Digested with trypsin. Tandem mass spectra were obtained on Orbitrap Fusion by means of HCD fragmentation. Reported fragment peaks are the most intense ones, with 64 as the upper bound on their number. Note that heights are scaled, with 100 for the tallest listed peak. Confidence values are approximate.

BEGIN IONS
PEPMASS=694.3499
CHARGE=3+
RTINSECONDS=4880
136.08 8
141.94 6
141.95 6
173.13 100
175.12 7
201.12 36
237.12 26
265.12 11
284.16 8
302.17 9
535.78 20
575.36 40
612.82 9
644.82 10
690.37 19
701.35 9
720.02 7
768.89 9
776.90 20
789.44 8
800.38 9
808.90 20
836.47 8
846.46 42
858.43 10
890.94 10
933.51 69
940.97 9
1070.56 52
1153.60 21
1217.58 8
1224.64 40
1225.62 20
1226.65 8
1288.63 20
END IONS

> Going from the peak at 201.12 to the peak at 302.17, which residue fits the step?
The gap is 101.05, which matches threonine (T), residue mass 101.05.

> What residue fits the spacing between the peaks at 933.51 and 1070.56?
Here the gap is 137.05, a match for histidine (H) with its residue mass of 137.06.

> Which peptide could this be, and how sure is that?
1. SLTYNTIAM[Oxidation]HSGVDTSVLR [almost certain, 99%]

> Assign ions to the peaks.
173.13 (a2) | 933.51 (y9) | 1070.56 (y10) | 846.46 (y8) | 575.36 (y5) | 201.12 (b2) | 237.12 (int(TY-28)) | 1153.60 (y11-64) | 776.90 (y15-64^2+) | 535.78 (y10^2+) | 808.90 (y15^2+) | 1288.63 (y12) | 690.37 (y6) | 265.12 (int(TY)) | 644.82 (y12^2+) | 940.97 (y17^2+) | 612.82 (y12-64^2+) | 302.17 (b3) | 800.38 (y15-17^2+) | 701.35 (y13^2+) | 789.44 (y7) | 136.08 (immonium Y) | 284.16 (b3-18) | 1217.58 (y11) | 175.12 (y1)

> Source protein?
Sestrin-2 (SESN2, P58004), residues 372 to 390.

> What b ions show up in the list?
b2 and b3.

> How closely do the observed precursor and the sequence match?
We calculate m/z 694.3492, so the error is +0.9 ppm.